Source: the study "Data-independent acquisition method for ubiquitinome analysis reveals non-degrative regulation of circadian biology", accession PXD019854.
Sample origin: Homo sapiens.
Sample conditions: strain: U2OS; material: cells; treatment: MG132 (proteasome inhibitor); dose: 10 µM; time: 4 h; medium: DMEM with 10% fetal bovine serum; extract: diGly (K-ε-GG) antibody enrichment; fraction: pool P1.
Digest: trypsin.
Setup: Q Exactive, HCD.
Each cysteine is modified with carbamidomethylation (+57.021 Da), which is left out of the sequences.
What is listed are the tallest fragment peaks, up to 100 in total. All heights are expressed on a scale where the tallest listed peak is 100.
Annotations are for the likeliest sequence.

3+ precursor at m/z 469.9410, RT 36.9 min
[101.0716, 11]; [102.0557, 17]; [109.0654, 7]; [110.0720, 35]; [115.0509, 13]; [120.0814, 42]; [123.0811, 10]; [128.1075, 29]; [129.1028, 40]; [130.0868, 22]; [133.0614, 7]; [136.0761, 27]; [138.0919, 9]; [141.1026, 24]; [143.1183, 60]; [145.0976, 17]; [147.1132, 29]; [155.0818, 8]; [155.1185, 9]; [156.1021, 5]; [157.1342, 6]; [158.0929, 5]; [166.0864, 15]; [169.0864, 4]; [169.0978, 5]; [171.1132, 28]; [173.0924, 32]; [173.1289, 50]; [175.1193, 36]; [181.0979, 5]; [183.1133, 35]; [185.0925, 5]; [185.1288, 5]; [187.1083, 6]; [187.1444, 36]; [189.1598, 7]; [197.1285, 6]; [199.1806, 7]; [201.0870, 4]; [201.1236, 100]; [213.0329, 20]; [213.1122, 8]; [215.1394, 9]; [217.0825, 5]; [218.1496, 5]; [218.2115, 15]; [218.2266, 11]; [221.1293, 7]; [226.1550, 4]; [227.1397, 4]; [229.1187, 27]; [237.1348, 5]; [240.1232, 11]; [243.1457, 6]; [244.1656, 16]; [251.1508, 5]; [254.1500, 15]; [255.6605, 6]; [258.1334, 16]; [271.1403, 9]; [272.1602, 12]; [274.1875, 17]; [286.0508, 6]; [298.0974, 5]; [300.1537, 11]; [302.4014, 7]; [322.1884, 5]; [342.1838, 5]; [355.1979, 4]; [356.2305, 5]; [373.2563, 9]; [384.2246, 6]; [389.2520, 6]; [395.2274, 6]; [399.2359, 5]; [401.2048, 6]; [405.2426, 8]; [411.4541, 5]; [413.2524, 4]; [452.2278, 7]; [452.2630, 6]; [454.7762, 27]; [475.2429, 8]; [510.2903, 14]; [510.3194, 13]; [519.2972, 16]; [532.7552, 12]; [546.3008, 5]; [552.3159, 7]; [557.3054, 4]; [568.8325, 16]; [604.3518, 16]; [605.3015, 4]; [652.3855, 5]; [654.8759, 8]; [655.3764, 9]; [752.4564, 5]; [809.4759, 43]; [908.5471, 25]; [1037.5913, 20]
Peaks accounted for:
102.06  immonium E
110.07  immonium H
158.09  y1-NH3
173.13  a2
175.12  y1
183.11  b2-H2O
201.12  b2
244.17  a3
254.15  b3-H2O
255.66  y4 2+
272.16  b3
274.19  y2
300.15  internal-AVE
356.23  y3-NH3
373.26  y3
399.24  internal-VGK(+114.04)
401.20  internal-TAVE
405.24  y6 2+
454.78  y7 2+
510.29  y8-H2O 2+
510.32  y4
519.30  y8 2+
568.83  y9 2+
604.35  y10 2+
654.88  y11 2+
655.38  y11 2+ isotope
752.46  y5
809.48  y6
908.55  y7
1037.59  y8
Candidate: VTAVEVGK(+114.04)HVVR (firm)
Elemental formula: C61H106N20O18 | Explained intensity: 42% | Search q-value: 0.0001 | From protein: ATPase MORC2 (MORC2, Q9Y6X9) | Protein positions: 812-823 | Protein's organism: Homo sapiens | Observed mass: 1406.801 Da | Order not shown by the fragments: none